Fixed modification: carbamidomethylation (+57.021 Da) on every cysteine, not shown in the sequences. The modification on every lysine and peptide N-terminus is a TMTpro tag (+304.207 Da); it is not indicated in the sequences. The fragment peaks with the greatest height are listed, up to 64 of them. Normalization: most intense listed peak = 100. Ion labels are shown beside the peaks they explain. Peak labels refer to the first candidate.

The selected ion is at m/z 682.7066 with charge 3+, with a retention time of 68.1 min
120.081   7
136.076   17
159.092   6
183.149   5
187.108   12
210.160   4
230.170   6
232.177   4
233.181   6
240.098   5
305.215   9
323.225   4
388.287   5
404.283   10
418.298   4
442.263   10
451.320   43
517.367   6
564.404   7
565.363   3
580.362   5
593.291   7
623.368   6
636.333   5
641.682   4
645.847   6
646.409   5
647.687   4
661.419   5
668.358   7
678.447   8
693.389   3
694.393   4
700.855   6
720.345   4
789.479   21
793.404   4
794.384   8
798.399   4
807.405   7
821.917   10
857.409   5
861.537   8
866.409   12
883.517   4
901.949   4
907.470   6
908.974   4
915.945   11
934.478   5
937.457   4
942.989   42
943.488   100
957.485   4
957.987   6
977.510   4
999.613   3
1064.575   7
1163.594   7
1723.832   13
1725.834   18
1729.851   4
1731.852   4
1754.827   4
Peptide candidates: not identified

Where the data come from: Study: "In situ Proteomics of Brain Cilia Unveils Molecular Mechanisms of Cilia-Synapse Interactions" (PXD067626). Origin (species): Mus musculus. Protein digestion was performed with trypsin. Fragmentation method: HCD.